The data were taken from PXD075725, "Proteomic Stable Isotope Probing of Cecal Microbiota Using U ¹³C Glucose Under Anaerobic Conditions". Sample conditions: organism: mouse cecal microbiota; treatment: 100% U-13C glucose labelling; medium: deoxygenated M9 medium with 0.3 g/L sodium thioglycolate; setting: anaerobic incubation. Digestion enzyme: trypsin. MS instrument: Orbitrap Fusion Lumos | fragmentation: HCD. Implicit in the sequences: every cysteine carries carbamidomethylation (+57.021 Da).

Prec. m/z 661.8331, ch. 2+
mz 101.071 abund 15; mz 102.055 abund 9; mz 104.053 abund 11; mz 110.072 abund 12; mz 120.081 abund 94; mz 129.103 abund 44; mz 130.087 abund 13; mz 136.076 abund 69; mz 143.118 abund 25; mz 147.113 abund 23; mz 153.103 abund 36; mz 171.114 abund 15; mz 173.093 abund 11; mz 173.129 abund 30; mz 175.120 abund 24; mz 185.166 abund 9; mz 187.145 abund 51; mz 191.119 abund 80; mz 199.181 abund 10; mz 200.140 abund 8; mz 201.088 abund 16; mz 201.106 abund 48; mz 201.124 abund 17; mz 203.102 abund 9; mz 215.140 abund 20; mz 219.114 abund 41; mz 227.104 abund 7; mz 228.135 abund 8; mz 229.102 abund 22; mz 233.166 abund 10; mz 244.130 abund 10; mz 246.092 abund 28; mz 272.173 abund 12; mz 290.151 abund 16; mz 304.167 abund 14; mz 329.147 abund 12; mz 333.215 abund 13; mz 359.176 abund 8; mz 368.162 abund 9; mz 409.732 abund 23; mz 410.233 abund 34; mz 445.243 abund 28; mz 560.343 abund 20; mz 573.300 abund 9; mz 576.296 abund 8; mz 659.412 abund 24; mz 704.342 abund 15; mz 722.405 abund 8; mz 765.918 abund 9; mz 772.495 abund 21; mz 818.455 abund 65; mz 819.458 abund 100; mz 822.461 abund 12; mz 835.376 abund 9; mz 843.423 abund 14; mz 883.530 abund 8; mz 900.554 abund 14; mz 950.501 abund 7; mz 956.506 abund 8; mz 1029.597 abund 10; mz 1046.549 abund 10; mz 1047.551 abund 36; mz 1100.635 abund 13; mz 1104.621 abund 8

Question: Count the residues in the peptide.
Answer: It has 13 residues.

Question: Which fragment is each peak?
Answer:
y1 +K	147.113
y5	445.243
y7 +GA	573.300
y8 +M	704.342
b2 +MN	246.092
b3 +I	359.176
y1-H2O	129.103
y1-NH3	130.087
imm M	104.053
imm F	120.081

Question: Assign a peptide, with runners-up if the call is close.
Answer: MNIFIMGAPGSGK
Match confidence: 0.99

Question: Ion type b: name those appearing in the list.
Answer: b2 and b3.